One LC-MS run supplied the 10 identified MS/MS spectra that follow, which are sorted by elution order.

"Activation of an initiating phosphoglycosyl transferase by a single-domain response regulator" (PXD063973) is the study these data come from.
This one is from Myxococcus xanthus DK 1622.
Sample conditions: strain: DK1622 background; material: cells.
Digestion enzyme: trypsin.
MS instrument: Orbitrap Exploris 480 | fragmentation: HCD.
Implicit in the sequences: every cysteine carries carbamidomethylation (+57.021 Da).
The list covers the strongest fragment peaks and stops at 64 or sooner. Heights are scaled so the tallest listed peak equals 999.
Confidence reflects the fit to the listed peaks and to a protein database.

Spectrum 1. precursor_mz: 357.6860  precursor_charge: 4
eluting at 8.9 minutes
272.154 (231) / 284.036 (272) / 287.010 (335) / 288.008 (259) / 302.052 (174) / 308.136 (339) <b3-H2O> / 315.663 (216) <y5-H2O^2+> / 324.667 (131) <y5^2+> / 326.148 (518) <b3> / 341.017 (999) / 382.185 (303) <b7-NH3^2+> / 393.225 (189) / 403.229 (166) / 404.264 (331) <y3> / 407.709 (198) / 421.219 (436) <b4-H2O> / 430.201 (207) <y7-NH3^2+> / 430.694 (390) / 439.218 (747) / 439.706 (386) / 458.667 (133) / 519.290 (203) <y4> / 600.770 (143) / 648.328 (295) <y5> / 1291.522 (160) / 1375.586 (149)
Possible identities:
1. THSLINNEDTRK (0.90)
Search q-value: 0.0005
Species: Myxococcus xanthus

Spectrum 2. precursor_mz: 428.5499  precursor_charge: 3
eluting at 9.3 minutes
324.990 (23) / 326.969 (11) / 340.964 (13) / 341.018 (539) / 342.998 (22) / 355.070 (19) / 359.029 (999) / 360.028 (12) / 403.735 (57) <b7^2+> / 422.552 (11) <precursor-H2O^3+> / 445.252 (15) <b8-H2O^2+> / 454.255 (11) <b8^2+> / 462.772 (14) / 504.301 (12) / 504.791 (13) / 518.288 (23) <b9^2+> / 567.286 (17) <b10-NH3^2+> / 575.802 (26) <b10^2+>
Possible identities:
1. RPRPALDTQDD (0.90)
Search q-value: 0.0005
Species: Myxococcus xanthus

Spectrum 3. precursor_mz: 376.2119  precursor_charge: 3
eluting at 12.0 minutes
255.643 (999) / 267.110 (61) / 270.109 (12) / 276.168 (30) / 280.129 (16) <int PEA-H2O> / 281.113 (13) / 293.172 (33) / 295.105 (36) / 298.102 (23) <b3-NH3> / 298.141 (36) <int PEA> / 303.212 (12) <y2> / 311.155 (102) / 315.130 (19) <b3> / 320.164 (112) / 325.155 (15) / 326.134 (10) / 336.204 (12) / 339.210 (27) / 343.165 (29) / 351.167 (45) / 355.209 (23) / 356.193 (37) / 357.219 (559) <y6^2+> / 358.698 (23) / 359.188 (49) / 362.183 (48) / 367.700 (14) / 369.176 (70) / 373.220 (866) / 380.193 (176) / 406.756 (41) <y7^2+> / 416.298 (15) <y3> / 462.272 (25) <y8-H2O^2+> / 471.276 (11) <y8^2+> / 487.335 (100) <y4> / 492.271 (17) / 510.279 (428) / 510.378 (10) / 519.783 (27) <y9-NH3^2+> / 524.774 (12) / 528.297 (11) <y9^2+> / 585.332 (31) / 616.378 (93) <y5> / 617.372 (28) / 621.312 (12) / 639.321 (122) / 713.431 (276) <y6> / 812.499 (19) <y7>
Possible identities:
1. ANEVPEAIRK (0.99)
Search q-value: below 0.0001
Species: Myxococcus xanthus

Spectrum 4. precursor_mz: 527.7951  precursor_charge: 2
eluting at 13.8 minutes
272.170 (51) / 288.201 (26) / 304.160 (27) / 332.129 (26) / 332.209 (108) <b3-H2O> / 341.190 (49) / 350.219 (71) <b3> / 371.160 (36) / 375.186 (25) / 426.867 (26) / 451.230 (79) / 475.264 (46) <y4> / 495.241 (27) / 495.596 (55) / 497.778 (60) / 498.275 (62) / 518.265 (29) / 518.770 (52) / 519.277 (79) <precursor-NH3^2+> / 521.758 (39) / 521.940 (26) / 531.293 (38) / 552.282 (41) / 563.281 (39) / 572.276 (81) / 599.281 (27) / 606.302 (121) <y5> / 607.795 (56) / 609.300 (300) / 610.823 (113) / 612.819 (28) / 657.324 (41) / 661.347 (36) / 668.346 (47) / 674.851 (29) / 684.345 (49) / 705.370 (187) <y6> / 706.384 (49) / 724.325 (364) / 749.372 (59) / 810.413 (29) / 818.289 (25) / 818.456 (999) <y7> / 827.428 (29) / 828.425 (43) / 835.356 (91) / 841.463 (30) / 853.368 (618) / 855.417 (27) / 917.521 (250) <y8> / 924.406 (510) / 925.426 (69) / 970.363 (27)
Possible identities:
1. HVLVMQATR (0.99)
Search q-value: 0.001
Species: Myxococcus xanthus
Likely interfering peptide: MAEDGTFER (2+, m/z 528.23): 304.160 -> y2, 332.129 -> b3, 451.230 -> y3, 609.300 -> y5, 724.325 -> y6, 853.368 -> y7, 924.406 -> y8

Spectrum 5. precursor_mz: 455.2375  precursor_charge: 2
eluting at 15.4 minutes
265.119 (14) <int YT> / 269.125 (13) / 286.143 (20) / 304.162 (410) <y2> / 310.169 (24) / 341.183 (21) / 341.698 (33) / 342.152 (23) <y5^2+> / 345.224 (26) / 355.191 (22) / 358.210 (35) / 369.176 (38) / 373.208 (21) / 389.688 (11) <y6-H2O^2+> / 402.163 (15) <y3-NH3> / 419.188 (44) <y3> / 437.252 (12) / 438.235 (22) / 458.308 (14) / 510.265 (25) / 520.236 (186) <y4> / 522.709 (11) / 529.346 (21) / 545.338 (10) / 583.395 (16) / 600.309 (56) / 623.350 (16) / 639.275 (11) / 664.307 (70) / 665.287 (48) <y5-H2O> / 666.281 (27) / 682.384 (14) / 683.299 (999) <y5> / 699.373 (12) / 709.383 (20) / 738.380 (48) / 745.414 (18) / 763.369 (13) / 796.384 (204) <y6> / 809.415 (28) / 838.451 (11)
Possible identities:
1. LLYTDER (0.99)
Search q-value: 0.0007
Species: Myxococcus xanthus

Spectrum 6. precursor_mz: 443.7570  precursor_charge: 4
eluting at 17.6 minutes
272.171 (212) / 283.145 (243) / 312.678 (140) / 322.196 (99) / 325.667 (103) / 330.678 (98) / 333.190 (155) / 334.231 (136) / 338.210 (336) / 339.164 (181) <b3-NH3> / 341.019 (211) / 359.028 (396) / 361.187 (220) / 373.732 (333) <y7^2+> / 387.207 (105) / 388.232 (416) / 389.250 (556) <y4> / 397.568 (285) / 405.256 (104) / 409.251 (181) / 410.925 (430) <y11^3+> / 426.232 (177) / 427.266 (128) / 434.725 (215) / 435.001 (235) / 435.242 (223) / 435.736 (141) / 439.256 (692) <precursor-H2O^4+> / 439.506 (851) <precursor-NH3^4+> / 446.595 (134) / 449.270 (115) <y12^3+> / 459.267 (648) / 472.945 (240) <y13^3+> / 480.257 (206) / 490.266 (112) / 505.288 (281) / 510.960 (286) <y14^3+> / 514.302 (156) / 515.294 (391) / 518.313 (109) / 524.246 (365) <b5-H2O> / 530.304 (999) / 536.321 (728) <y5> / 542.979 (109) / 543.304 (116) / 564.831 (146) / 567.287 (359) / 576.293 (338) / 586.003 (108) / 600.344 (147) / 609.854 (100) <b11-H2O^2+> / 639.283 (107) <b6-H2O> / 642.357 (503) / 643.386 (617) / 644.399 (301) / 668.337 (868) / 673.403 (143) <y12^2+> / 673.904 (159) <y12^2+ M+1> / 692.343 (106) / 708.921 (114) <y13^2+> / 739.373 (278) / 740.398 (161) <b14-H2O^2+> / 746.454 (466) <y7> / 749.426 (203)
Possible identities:
1. QINADDKLKPIFGGKK (0.90)
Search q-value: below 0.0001
Species: Myxococcus xanthus
Likely interfering peptide: FATSFTGR (2+, m/z 443.72): 333.190 -> y3, 480.257 -> y4, 567.287 -> y5, 668.337 -> y6, 739.373 -> y7

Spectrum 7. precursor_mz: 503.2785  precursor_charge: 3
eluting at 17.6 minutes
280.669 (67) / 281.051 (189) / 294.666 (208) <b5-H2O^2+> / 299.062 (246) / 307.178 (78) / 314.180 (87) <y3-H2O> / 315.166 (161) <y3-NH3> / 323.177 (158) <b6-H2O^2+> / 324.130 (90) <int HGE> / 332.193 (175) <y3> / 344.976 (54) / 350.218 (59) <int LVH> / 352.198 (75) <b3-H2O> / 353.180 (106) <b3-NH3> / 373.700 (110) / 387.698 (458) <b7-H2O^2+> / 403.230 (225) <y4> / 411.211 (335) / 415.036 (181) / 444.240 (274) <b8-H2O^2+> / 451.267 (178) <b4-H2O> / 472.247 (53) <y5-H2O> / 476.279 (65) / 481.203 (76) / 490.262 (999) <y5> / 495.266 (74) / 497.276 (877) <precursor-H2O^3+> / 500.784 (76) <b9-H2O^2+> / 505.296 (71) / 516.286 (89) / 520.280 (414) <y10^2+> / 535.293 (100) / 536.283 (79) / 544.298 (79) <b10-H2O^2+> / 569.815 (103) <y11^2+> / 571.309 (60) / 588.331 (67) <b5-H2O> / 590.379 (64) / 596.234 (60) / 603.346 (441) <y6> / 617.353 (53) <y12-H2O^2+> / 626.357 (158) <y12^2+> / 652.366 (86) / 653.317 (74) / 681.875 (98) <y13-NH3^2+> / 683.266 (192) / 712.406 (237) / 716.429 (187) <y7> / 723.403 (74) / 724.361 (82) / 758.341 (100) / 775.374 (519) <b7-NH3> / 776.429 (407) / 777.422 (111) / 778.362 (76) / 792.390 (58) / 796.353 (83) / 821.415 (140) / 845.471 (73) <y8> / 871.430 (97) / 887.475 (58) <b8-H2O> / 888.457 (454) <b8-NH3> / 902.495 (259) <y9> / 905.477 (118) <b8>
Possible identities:
1. QQLVHGELLSAQGK (0.99)
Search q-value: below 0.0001
Species: Myxococcus xanthus

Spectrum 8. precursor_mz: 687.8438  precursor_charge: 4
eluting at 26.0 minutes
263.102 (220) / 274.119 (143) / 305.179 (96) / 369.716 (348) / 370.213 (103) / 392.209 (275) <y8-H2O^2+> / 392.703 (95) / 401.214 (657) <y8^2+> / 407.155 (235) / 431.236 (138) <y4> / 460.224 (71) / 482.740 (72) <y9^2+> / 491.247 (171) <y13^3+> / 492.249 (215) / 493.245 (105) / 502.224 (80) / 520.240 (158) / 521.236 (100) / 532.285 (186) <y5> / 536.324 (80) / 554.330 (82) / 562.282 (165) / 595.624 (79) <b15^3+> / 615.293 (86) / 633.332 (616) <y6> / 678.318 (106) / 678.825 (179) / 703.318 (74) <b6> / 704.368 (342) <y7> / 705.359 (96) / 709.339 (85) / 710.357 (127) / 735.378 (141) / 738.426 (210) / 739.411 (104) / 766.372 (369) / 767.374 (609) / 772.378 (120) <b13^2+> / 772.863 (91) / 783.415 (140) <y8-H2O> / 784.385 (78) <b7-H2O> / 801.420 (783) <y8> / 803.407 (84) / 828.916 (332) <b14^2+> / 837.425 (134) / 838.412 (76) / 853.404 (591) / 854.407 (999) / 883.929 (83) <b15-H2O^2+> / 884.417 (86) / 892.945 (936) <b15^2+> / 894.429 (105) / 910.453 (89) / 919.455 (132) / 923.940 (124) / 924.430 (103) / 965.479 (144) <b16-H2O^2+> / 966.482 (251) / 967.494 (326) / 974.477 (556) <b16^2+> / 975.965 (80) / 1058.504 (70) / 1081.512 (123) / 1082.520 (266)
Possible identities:
1. KKDDDTVQTFVHELQYPATTNAAR (0.90)
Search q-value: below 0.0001
Species: Myxococcus xanthus
Likely interfering peptide: GSFDLSGFAGESAK (2+, m/z 686.82): 305.179 -> y3, 407.155 -> b4, 520.240 -> b5, 562.282 -> y6, 766.372 -> y8, 853.404 -> y9, 1081.512 -> y11

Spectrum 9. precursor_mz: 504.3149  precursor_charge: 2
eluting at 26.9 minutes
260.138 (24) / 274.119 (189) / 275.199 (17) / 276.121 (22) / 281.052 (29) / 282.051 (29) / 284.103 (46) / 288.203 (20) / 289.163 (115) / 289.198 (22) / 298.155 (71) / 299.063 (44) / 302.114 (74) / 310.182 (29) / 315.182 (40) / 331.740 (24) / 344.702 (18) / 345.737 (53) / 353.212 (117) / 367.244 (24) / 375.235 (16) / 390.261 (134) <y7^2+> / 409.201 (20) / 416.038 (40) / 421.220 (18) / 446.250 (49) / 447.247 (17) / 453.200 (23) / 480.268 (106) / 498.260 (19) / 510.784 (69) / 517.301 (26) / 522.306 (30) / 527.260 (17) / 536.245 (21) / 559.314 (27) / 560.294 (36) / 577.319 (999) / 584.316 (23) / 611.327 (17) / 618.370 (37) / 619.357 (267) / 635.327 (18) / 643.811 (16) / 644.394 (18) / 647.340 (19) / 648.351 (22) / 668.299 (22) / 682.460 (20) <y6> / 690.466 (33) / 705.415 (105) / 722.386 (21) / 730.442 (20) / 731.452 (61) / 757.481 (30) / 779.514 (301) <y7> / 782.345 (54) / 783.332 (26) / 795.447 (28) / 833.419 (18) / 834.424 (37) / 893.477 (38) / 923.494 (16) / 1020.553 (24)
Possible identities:
1. VEPLRPILA (0.90)
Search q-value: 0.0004
Species: Myxococcus xanthus
Likely interfering peptide: HSLDTNNIPFLSR (3+, m/z 505.26): 375.235 -> y3, 522.306 -> y4, 619.357 -> y5, 668.299 -> b6, 782.345 -> b7

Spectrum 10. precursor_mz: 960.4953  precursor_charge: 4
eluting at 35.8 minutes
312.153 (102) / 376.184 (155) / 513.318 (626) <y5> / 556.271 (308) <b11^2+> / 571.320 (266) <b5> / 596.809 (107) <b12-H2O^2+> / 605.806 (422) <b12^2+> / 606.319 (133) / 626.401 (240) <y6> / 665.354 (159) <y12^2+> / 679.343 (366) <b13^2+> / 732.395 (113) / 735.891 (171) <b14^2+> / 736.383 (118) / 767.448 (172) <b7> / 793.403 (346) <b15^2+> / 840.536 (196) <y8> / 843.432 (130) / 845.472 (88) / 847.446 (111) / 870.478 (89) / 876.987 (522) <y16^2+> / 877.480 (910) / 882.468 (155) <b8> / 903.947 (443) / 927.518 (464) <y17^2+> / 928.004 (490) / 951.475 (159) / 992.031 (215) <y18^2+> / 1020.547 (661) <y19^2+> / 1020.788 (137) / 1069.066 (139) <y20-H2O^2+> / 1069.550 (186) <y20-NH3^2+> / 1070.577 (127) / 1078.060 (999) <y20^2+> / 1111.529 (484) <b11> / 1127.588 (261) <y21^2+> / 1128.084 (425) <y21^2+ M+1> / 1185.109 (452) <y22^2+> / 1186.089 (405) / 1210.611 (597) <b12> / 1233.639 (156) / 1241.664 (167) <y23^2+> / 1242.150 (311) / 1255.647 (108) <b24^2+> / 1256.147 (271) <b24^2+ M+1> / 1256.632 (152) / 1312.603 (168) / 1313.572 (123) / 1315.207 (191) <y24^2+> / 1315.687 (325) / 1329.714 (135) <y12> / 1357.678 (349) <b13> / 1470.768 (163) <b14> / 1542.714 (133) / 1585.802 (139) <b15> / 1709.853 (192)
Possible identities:
1. TLRAEPVDGGDVFLDVDGETPGRLPCTMTLLPGAIR (0.90)
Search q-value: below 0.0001
Species: Myxococcus xanthus